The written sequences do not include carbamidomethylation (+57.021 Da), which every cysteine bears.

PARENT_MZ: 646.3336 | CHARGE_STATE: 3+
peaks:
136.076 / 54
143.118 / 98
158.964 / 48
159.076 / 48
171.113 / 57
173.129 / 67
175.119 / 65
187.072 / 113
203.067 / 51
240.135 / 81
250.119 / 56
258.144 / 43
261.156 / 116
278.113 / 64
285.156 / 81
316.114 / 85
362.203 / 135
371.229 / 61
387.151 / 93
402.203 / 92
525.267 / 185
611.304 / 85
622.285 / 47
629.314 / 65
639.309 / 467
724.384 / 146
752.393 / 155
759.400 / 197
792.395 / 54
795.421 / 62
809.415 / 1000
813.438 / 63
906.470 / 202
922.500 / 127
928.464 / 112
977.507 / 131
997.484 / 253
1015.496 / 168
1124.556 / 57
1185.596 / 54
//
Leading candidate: EKLEEIADSLGINYTNK
How sure: 99%
Mods: none | Elemental formula: C84H137N21O31 | Calculated monoisotopic mass: 1935.9789 Da | Explained intensity: 81% | Bond coverage: 12 of 16 | Protein's organism: Nitrososphaera viennensis | Order taken from the database: E1-K2, I6-A7, N16-K17
Annotation: 136.08 Imm-Y, 143.12 internal-LG-CO, 159.08 internal-AD-CO, 171.11 internal-LG, 187.07 internal-AD, 203.07 internal-DS, 240.14 b2-H2O, 250.12 internal-NY-CO, 258.14 b2, 261.16 y2, 278.11 internal-NY, 285.16 internal-GIN, 362.20 y3, 371.23 b3, 525.27 y4, 611.30 b5-H2O, 622.29 y5-NH3, 629.31 b5, 639.31 y5, 724.38 b6-H2O, 752.39 y6, 792.40 y7-NH3, 795.42 b7-H2O, 809.42 y7, 813.44 b7, 922.50 y8, 928.46 b8, 997.48 b9-H2O, 1015.50 b9, 1124.56 y10, 1185.60 b11

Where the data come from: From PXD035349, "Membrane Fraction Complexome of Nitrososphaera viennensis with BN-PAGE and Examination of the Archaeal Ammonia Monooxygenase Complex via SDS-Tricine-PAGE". Source species: Nitrososphaera viennensis EN76. Sample conditions: strain: EN76; material: membrane fraction; medium: freshwater medium with ammonium chloride and pyruvate; setting: continuous bioreactor culture; extract: n-dodecyl-beta-D-maltoside solubilised membrane proteins, gel bands. Digestion was done with trypsin. Acquisition instrument: Q Exactive HF. Fragment m/z values are singly charged equivalents where a charge could be assigned, and as recorded otherwise.